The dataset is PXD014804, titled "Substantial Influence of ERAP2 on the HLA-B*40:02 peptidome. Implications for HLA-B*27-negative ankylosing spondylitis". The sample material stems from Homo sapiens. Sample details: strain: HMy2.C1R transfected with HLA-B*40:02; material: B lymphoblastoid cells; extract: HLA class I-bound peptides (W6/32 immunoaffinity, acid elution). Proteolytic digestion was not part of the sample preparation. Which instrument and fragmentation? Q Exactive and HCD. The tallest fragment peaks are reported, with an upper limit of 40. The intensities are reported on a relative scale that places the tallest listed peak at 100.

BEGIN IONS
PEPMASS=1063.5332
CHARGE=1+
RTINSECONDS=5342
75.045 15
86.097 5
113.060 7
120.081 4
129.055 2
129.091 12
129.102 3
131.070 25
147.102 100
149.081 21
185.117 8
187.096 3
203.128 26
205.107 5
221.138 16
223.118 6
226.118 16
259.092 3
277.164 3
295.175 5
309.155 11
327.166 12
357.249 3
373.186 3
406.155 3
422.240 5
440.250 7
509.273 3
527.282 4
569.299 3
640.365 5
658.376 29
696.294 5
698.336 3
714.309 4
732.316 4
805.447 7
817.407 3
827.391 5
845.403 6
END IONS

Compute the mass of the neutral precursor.
Multiplying (m/z − 1.00728) by 1 gives a neutral mass of 1062.526 Da.

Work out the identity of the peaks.
658.38 y6
805.45 y7 +F
259.09 b2 +EE
406.16 b3 +F
732.32 b6 +PQT
845.40 b7 +L
640.37 y6-H2O
714.31 b6-H2O
827.39 b7-H2O
817.41 a7
86.10 imm. L/I
120.08 imm. F

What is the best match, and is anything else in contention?
EEFPQTLSL
How sure: 0.99

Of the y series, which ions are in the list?
y6 and y7.